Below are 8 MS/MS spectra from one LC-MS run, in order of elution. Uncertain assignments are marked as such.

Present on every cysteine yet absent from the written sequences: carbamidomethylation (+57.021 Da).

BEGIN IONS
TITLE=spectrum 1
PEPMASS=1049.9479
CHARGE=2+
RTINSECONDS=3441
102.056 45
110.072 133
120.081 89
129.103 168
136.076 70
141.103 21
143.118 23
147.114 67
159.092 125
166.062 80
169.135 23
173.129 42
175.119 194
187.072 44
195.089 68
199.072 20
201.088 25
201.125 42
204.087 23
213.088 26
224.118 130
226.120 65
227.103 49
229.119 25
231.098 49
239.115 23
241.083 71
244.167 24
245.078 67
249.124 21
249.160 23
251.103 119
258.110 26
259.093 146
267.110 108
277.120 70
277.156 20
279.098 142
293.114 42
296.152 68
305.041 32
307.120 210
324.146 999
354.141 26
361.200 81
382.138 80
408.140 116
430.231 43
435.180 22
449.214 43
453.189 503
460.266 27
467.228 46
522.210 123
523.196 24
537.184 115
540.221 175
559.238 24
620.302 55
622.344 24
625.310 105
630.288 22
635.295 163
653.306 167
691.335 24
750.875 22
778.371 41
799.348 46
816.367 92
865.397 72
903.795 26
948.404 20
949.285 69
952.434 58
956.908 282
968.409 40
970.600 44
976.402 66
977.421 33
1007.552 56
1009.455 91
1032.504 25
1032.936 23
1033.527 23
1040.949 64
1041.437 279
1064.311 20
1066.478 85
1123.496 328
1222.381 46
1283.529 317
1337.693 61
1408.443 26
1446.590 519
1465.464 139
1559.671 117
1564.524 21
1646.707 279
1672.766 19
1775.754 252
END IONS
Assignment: WHESIYCGGGSSSACVWR (99%)
Calculated monoisotopic mass: 2097.8785 Da | Precursor error: +1.3 ppm | Matched intensity: 67%
Fragment assignments: imm. E (102.056) | imm. H (110.072) | imm. Y (136.076) | imm. W (159.092) | int(SI-CO) (173.129) | y1 (175.119) | int(SI) (201.125) | int(HE-CO) (239.115) | int(IY-CO) (249.160) | int(HE) (267.110) | int(IY) (277.156) | a2 (296.152) | b2 (324.146) | int(HES) (354.141) | y2 (361.200) | b3-H2O (435.180) | b3 (453.189) | y3 (460.266) | int(HESI) (467.228) | b4-H2O (522.210) | b4 (540.221) | y4 (620.302) | a5 (625.310) | b5-H2O (635.295) | b5 (653.306) | y5 (691.335) | y6 (778.371) | b6 (816.367) | y7 (865.397) | y17-NH3^2 (948.404) | y8 (952.434) | y17^2 (956.908) | b7 (976.402) | y9 (1009.455) | precursor-H2O^2 (1040.949) | precursor-NH3^2 (1041.437) | y10 (1066.478) | y11 (1123.496) | y12 (1283.529) | y13 (1446.590) | y14 (1559.671) | y15 (1646.707) | y16 (1775.754)

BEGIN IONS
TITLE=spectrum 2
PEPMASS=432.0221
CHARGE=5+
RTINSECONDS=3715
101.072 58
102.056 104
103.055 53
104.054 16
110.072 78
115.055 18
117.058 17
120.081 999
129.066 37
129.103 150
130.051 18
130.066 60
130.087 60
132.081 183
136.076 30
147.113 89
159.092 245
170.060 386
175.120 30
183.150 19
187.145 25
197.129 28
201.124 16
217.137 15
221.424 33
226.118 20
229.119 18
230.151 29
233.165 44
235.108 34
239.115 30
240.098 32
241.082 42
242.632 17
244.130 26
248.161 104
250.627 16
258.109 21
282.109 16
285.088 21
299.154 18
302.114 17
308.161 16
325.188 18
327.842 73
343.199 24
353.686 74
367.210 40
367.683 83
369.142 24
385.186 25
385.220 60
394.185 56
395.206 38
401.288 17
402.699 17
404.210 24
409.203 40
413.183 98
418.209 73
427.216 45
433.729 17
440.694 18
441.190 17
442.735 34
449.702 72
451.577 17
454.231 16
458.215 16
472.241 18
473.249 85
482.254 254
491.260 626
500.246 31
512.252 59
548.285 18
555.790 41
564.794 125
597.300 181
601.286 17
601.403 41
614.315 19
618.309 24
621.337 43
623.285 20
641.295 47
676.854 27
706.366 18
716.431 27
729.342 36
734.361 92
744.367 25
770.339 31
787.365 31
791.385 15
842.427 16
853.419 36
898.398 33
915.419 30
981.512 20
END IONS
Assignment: WDKVEEQLFPLRDDHTK (99%)
Calculated monoisotopic mass: 2155.0698 Da | Precursor error: +2.0 ppm | Matched intensity: 67%
Fragment assignments: imm. Q (101.072) | imm. E (102.056) | imm. H (110.072) | imm. F (120.081) | y1-H2O (129.103) | y1-NH3 (130.087) | y1 (147.113) | imm. W (159.092) | int(VE-CO) (201.124) | int(VE) (229.119) | y2-H2O (230.151) | int(HT) (239.115) | int(EQ-H2O) (240.098) | int(DK) (244.130) | y2 (248.161) | y4^2 (250.627) | int(EQ) (258.109) | b2 (302.114) | y8^3 (327.842) | int(DKV) (343.199) | y3-H2O (367.210) | y3 (385.220) | b6^2 (394.185) | b3-NH3 (413.183) | y7-H2O^2 (433.729) | y7^2 (442.735) | b7-NH3^2 (449.702) | b7^2 (458.215) | int(DKVE) (472.241) | y8-H2O^2 (482.254) | y8^2 (491.260) | y4 (500.246) | b4-NH3 (512.252) | y9-H2O^2 (555.790) | y9^2 (564.794) | int(PLRDD) (597.300) | y10^2 (621.337) | b5-NH3 (641.295) | y11-NH3^2 (676.854) | int(PLRDDH) (734.361) | b6-NH3 (770.339) | b6 (787.365) | b7-NH3 (898.398) | b7 (915.419) | y8 (981.512)

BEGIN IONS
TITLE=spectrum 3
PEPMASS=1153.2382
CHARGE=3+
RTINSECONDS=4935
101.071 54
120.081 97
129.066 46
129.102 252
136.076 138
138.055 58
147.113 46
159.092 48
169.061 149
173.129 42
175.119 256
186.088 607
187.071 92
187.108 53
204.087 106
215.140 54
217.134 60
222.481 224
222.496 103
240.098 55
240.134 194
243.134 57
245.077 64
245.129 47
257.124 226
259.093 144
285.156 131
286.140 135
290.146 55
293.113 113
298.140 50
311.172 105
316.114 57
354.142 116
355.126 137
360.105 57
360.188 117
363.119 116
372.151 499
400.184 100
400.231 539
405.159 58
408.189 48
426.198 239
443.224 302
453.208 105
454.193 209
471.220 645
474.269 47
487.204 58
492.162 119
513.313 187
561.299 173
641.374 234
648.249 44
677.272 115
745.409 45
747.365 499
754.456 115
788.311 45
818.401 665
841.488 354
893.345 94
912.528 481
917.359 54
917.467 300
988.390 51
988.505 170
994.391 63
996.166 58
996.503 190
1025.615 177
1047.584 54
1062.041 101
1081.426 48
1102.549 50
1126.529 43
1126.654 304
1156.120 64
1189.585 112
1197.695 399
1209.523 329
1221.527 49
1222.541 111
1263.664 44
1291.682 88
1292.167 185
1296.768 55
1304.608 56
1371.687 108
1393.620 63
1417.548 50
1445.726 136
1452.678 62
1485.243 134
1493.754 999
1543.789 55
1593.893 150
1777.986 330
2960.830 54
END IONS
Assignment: GQADVPFCGSQSETSKPSPEAVATLASLQLPAGR at M+1 (75%); GQADVPFCGSQ(deam)SETSKPSPEAVATLASLQLPAGR (10%)
Fragment assignments, assuming the first: imm. Q (101.071) | imm. F (120.081) | int(AG) (129.066) | b2-NH3 (169.061) | y1 (175.119) | b2 (186.088) | int(AD) (187.071) | int(TL) (215.140) | int(PF-CO) (217.134) | b3-NH3 (240.098) | int(PF) (245.129) | b3 (257.124) | int(ADV) (286.140) | int(PEA) (298.140) | b4-H2O (354.142) | b4-NH3 (355.126) | b4 (372.151) | y4 (400.231) | int(PFC) (405.159) | a5 (443.224) | b5-H2O (453.208) | b5-NH3 (454.193) | b5 (471.220) | y5 (513.313) | y6 (641.374) | int(PFCGSQ) (677.272) | y7 (754.456) | y8 (841.488) | y9 (912.528) | y10 (1025.615) | y21^2 (1047.584) | y11 (1126.654) | y12 (1197.695) | y26^2 (1291.682) | y13 (1296.768) | y27^2 (1371.687) | y29-NH3^2 (1485.243) | y29^2 (1493.754) | y16 (1593.893) | y18 (1777.986)

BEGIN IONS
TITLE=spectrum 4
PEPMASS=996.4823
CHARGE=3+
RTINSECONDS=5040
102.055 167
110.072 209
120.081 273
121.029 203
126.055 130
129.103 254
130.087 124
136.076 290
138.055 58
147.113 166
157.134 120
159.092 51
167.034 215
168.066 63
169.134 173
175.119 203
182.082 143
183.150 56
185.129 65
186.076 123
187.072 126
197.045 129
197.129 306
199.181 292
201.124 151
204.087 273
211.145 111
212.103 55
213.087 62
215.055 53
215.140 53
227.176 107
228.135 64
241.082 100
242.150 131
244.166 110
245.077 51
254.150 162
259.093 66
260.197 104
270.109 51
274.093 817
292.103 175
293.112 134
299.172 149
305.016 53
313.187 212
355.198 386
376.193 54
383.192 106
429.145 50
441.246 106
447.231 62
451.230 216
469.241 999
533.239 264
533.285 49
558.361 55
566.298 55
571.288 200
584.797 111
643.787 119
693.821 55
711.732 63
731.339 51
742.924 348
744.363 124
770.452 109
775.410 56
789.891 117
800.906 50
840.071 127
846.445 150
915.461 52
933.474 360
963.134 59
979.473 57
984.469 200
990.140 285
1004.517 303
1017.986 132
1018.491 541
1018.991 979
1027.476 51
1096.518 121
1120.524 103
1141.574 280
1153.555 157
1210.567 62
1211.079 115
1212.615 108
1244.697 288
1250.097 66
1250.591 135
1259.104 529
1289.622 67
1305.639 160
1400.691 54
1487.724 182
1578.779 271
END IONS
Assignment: (ac)-VGGTNPNGGSFEEVLSSTAHASAQSLAGGSR (90%)
Calculated monoisotopic mass: 2986.4017 Da | Precursor error: +7.8 ppm | Matched intensity: 26%
Fragment assignments: imm. E (102.055) | imm. H (110.072) | imm. F (120.081) | y1 (175.119) | a3 (228.135) | int(LAG) (242.150) | int(LAGG) (299.172) | y4 (376.193) | y5 (447.231) | y12^2 (571.288) | y16^2 (744.363) | y8 (775.410) | y17^2 (800.906) | y9 (846.445) | y10-H2O (915.461) | y10 (933.474) | y20^2 (979.473) | y11 (1004.517) | y12 (1141.574) | y24^2 (1153.555) | y25^2 (1210.567) | y25^2 iso1 (1211.079) | y13 (1212.615) | y26-H2O^2 (1250.097) | y26-NH3^2 (1250.591) | y26^2 (1259.104) | y15 (1400.691) | y16 (1487.724)

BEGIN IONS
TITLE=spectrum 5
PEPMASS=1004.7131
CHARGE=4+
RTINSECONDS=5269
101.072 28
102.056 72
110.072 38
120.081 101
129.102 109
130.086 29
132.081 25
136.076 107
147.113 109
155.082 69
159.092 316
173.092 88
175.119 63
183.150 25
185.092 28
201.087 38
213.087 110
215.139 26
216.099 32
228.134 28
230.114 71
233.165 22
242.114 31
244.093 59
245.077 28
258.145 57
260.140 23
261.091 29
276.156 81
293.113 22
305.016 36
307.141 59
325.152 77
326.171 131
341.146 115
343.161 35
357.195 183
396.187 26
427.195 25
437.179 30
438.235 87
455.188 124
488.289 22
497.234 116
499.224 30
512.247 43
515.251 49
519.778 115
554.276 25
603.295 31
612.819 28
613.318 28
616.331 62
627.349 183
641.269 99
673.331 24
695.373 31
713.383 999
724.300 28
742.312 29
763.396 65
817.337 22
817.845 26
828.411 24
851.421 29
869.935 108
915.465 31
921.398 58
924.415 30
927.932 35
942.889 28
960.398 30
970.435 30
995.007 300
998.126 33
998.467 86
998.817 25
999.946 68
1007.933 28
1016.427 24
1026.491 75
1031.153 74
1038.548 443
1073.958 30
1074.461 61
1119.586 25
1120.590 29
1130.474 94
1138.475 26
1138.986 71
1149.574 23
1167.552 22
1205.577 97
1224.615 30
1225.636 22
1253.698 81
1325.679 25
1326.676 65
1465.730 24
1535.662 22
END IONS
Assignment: (ac)-DGQNWTSLYTHVDDCSLNEPGSTATWPLDPPKDEK (90%)
Calculated monoisotopic mass: 4014.7854 Da | Precursor error: +9.4 ppm | Matched intensity: 56%
Fragment assignments: imm. Q (101.072) | imm. E (102.056) | imm. H (110.072) | y1-H2O (129.102) | y1-NH3 (130.086) | imm. Y (136.076) | y1 (147.113) | int(PG) (155.082) | imm. W (159.092) | int(TA) (173.092) | int(DP-CO) (185.092) | int(DP) (213.087) | int(NE-CO) (216.099) | int(LN) (228.134) | int(PGS) (242.114) | int(NE) (244.093) | int(DE) (245.077) | y2-H2O (258.145) | y4^2 (260.140) | y2 (276.156) | int(PLD) (326.171) | int(NEP) (341.146) | int(PGST) (343.161) | y6^2 (357.195) | int(DPPK) (438.235) | int(WPLD) (512.247) | int(PGSTAT) (515.251) | y9^2 (519.778) | y10^2 (612.819) | y10^2 iso1 (613.318) | y5 (616.331) | y6-H2O (695.373) | y6 (713.383) | y7 (828.411) | y16^2 (869.935) | y9 (1038.548) | b19-H2O^2 (1130.474) | y11 (1325.679)

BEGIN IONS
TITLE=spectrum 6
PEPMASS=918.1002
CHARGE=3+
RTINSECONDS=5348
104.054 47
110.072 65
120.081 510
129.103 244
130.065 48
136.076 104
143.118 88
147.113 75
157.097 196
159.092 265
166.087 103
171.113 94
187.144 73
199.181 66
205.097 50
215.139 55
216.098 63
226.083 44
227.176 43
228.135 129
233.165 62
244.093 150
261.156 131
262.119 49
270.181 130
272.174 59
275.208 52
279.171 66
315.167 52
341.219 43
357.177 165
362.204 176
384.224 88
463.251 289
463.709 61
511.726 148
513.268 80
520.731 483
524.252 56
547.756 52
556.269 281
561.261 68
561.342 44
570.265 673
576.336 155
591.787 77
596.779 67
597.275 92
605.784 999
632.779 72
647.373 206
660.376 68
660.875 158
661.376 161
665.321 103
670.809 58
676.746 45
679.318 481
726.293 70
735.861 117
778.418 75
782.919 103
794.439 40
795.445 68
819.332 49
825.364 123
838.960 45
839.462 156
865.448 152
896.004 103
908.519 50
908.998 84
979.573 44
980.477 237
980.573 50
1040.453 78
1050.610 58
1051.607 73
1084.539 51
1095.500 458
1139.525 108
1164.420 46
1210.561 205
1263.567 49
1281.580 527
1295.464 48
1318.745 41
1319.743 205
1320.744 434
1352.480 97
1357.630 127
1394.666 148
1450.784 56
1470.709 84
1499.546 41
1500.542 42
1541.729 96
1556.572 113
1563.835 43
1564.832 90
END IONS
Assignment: YGGHSSHVTNVAFLWDDSMALTTGGK at M+1 (90%)
Calculated monoisotopic mass: 2750.2759 Da | Matched intensity: 64%
Fragment assignments: imm. M (104.054) | imm. H (110.072) | imm. F (120.081) | y1-H2O (129.103) | imm. Y (136.076) | int(VA-CO) (143.118) | y1 (147.113) | imm. W (159.092) | int(VA) (171.113) | int(LT-CO) (187.144) | int(LT) (215.139) | int(TN) (216.098) | y3 (261.156) | int(VTN) (315.167) | y4 (362.204) | y5 (463.251) | b9^2 (463.709) | b10-H2O^2 (511.726) | b10^2 (520.731) | b11-H2O^2 (561.261) | b11^2 (570.265) | y6 (576.336) | b12-H2O^2 (596.779) | b12-NH3^2 (597.275) | b12^2 (605.784) | y12-NH3^2 (632.779) | y7 (647.373) | b13-NH3^2 (670.809) | b13^2 (679.318) | b7 (726.293) | b14^2 (735.861) | y8 (778.418) | b8 (825.364) | y9 (865.448) | y10 (980.477) | b10 (1040.453) | y11 (1095.500) | b11 (1139.525) | b12 (1210.561) | y12-H2O (1263.567) | y12 (1281.580) | b13 (1357.630) | y13 (1394.666) | b14 (1470.709) | y14 (1541.729)

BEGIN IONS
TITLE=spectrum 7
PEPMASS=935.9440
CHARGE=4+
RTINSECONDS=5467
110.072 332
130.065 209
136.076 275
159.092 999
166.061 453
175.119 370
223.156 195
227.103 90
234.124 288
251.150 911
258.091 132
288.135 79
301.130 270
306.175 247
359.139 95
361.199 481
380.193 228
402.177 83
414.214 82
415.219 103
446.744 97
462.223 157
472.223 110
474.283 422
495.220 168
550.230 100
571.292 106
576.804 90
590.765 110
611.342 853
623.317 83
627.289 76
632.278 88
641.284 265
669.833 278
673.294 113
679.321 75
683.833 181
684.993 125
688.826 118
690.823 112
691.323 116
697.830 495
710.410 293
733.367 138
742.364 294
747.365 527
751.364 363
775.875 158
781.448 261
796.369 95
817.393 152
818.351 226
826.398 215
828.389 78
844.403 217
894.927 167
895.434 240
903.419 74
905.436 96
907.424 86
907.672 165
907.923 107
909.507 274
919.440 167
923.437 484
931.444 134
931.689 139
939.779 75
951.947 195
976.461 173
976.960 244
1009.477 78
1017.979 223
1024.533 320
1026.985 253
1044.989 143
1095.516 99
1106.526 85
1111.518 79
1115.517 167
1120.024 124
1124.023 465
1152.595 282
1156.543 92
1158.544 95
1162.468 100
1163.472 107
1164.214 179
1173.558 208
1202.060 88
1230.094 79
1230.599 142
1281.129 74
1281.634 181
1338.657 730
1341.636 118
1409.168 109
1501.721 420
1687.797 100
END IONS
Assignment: IHEDKHYPCTLVGTWNTWYGEQDQAVHLWR at M+1 (90%)
Calculated monoisotopic mass: 3738.7426 Da | Matched intensity: 82%
Fragment assignments: imm. H (110.072) | imm. Y (136.076) | imm. W (159.092) | y1 (175.119) | a2 (223.156) | b2 (251.150) | int(PC) (258.091) | int(TW) (288.135) | int(HY) (301.130) | y4^2 (306.175) | int(PCT) (359.139) | y2 (361.199) | b3 (380.193) | int(TWN) (402.177) | y7-NH3^2 (446.744) | b7^2 (462.223) | int(PCTL) (472.223) | y3 (474.283) | b4 (495.220) | int(PCTLV) (571.292) | y9^2 (576.804) | b9^2 (590.765) | y4 (611.342) | b5 (623.317) | b10-H2O^2 (632.278) | b10^2 (641.284) | y11^2 (669.833) | b17^3 (684.993) | b11-H2O^2 (688.826) | b11^2 (697.830) | y5 (710.410) | b6-H2O (742.364) | b12^2 (747.365) | y12^2 (751.364) | b13^2 (775.875) | y6 (781.448) | b14-H2O^2 (817.393) | b14^2 (826.398) | y13^2 (844.403) | y14^2 (894.927) | y14^2 iso1 (895.434) | b7-H2O (905.436) | y22^3 (907.424) | y7 (909.507) | b15^2 (919.440) | b7 (923.437) | precursor-NH3^4 (931.444) | precursor-NH3^4 iso1 (931.689) | y23^3 (939.779) | y15^2 (951.947) | b16^2 (976.461) | b16^2 iso1 (976.960) | b17-H2O^2 (1017.979) | y8 (1024.533) | b17^2 (1026.985) | y16^2 (1044.989) | y17^2 (1095.516) | b18-NH3^2 (1111.518) | y18-NH3^2 (1115.517) | b18^2 (1120.024) | y18^2 (1124.023) | y9 (1152.595) | y19^2 (1173.558) | y20^2 (1230.094) | y20^2 iso1 (1230.599) | y10 (1281.634) | y11 (1338.657) | y23^2 (1409.168) | y12 (1501.721) | y13 (1687.797)

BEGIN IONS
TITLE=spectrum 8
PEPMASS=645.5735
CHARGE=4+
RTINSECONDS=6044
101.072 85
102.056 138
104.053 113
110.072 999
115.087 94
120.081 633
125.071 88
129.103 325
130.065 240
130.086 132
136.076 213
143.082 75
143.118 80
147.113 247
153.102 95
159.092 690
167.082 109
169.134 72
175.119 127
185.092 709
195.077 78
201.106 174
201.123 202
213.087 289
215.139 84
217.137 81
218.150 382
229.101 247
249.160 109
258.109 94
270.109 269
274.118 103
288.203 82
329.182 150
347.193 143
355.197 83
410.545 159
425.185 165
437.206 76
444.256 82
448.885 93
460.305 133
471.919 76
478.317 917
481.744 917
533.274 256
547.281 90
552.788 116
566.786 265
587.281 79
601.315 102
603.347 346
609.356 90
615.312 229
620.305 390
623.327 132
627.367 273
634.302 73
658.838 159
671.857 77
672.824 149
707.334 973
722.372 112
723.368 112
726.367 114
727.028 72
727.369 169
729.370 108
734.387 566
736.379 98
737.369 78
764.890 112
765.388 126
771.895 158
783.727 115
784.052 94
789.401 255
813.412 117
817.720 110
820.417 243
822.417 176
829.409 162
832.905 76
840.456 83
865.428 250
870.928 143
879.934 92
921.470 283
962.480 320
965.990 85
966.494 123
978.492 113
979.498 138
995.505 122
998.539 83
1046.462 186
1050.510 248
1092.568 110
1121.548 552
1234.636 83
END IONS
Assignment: DPGLQHGQLFNHLAETLSSWEAK at M+1 (90%)
Calculated monoisotopic mass: 2577.2612 Da | Matched intensity: 50%
Fragment assignments: imm. Q (101.072) | imm. E (102.056) | imm. H (110.072) | imm. F (120.081) | y1-H2O (129.103) | y1-NH3 (130.086) | y1 (147.113) | imm. W (159.092) | a2 (185.092) | b2-H2O (195.077) | y2-NH3 (201.123) | b2 (213.087) | int(TL) (215.139) | y2 (218.150) | b3 (270.109) | int(SW) (274.118) | y3-H2O (329.182) | y3 (347.193) | b12^3 (448.885) | y4 (533.274) | b10^2 (547.281) | y5 (620.305) | b12^2 (672.824) | y6 (707.334) | b13^2 (729.370) | b14^2 (764.890) | b14^2 iso1 (765.388) | y21^3 (789.401) | y7 (820.417) | b15^2 (829.409) | b16-H2O^2 (870.928) | b16^2 (879.934) | y8 (921.470) | y17^2 (965.990) | y17^2 iso1 (966.494) | y9 (1050.510) | y10 (1121.548) | y11 (1234.636)

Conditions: Taxonomy: Homo sapiens. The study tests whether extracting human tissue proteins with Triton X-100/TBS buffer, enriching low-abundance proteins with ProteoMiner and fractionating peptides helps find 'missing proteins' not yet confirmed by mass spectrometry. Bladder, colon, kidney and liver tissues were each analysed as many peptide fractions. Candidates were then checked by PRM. Experimental condition: material: bladder tissue; method: LC-MS/MS, Q Exactive HF. The enzyme used for digestion was trypsin. Fragmentation was carried out by HCD.